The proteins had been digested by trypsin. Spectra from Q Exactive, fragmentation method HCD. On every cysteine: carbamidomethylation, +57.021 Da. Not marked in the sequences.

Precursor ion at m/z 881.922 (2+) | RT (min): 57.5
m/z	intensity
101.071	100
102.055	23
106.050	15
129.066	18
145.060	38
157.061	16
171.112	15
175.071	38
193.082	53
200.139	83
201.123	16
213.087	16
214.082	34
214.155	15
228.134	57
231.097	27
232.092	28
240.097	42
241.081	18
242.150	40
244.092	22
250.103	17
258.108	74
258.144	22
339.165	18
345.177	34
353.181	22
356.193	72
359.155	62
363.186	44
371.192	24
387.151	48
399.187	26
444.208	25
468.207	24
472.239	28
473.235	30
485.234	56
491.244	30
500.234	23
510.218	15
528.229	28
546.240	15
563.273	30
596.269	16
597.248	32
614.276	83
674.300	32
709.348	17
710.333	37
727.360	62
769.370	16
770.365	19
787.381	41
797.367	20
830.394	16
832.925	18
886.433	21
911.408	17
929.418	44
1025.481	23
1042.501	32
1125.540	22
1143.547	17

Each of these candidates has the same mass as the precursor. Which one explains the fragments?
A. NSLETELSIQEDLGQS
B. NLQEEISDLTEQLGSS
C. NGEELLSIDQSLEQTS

B

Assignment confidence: confident, 99%
Fragment matches: 101.071 = immonium Q, 102.055 = immonium E, 106.050 = y1, 145.060 = internal-GS, 171.112 = internal-LG, 175.071 = y2-H2O, 193.082 = y2, 200.139 = a2, 201.123 = internal-IS, 213.087 = internal-TE-H2O, 214.155 = internal-LQ-CO, 228.134 = b2, 231.097 = internal-TE, 232.092 = y3-H2O, 240.097 = internal-QE-H2O, 242.150 = internal-LQ, 250.103 = y3, 258.108 = internal-QE, 258.144 = internal-LGS, 339.165 = b3-NH3, 345.177 = y4-H2O, 353.181 = internal-LQE-H2O, 356.193 = b3, 359.155 = internal-TEQ, 363.186 = y4, 371.192 = internal-LQE, 387.151 = internal-QEE, 468.207 = b4-NH3, 472.239 = internal-LTEQ, 473.235 = y5-H2O, 485.234 = b4, 491.244 = y5, 500.234 = internal-LQEE, 596.269 = b5-H2O, 597.248 = b5-NH3, 614.276 = b5, 709.348 = b6-H2O, 710.333 = b6-NH3, 727.360 = b6, 797.367 = b7-NH3, 911.408 = b8-H2O, 929.418 = b8, 1025.481 = b9-NH3, 1042.501 = b9, 1125.540 = b10-H2O, 1143.547 = b10